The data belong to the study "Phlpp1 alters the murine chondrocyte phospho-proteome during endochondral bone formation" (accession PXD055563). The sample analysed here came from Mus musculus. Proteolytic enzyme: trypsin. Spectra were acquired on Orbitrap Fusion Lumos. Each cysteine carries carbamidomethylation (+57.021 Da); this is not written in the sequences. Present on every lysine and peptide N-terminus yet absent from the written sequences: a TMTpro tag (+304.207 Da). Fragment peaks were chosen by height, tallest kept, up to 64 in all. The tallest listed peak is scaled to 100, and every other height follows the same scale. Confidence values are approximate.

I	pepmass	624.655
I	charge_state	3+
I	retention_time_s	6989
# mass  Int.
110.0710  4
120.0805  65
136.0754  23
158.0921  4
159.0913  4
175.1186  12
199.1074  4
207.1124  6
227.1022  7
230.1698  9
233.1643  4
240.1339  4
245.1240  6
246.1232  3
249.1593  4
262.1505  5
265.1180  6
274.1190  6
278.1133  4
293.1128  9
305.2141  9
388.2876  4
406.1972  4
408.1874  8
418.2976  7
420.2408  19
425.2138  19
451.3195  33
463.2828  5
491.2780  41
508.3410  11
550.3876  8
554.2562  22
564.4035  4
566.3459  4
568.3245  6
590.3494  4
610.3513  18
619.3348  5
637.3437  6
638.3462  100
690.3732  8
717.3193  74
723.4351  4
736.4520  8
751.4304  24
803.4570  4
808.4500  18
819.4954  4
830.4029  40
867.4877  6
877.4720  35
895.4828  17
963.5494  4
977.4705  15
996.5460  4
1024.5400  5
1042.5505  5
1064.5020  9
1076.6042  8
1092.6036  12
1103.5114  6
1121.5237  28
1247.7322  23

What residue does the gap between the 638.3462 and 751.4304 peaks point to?
Gap: 113.0842 | Match: leucine or isoleucine (L/I) | Residue mass: 113.0841

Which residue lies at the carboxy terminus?
Arginine, symbol R.

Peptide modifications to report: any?
The answer is no.

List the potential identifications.
- DAFLGSFLYEYSR (99%)

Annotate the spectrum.
imm(F) = 120.0805, imm(Y) = 136.0754, y1-NH3 = 158.0921, y1 = 175.1186, y2-NH3 = 245.1240, y2 = 262.1505, internal-YE-CO = 265.1180, internal-YE = 293.1128, tag ion = 305.2141, internal-LYE = 406.1972, y3-NH3 = 408.1874, b1 = 420.2408, y3 = 425.2138, a2 = 463.2828, b2 = 491.2780, y4 = 554.2562, a3 = 610.3513, b3 = 638.3462, y5 = 717.3193, a4 = 723.4351, b4 = 751.4304, b5 = 808.4500, y6 = 830.4029, a6 = 867.4877, b6-H2O = 877.4720, b6 = 895.4828, y7 = 977.4705, b7-H2O = 1024.5400, b7 = 1042.5505, y8 = 1064.5020, y9-H2O = 1103.5114, y9 = 1121.5237